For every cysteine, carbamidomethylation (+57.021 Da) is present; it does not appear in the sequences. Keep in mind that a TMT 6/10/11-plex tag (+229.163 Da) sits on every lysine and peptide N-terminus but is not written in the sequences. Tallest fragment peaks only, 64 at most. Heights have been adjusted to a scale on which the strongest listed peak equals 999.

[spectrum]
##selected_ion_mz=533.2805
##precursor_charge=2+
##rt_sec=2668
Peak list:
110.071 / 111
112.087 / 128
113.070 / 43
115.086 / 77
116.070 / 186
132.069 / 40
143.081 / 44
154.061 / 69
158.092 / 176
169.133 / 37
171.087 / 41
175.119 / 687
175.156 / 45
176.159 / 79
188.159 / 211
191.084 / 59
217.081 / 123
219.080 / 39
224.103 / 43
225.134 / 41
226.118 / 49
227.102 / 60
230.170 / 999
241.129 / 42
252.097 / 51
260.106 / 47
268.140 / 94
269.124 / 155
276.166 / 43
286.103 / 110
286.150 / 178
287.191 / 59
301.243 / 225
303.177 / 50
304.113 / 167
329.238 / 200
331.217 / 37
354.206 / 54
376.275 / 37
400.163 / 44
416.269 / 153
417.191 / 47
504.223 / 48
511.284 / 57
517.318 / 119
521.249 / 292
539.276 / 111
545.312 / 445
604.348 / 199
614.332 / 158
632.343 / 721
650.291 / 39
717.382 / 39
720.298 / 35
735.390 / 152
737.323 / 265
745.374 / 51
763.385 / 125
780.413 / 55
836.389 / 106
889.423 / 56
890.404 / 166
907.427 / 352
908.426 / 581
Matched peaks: immonium R-NH3 (112.09), y1-NH3 (158.09), y1 (175.12), int. SM-CO (191.08), int. SE (217.08), int. SM (219.08), cleaved tag (230.17), int. MQ (260.11), int. SES-H2O (286.10), y2-NH3 (286.15), a1 (301.24), y2 (303.18), int. SES (304.11), b1 (329.24), b2 (416.27), y3-NH3 (417.19), y4-NH3 (504.22), a3 (517.32), y4 (521.25), b3 (545.31), a4 (604.35), b4-H2O (614.33), b4 (632.34), y5 (650.29), y6-NH3 (720.30), a5 (735.39), y6 (737.32), b5-H2O (745.37), b5 (763.39)
Top candidate: VSESMQR (99%)
Calculated monoisotopic mass: 1064.5487 Da | Mass error: -2.1 ppm | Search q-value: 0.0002 | Protein match: Collagen alpha-1(XVII) chain (COL17A1, Q9UMD9) | Position in protein: 1380-1386 | Organism: Homo sapiens | Observed mass: 1064.546 Da | Order not fixed by the main ion series: none

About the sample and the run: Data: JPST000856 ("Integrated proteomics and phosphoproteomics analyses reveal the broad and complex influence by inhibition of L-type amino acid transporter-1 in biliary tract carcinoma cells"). The sample is from Homo sapiens. Recorded for this sample: strain: KKU-213; material: biliary tract cancer cells; extract: whole proteome. For digestion, trypsin was used. Instrument | Q Exactive.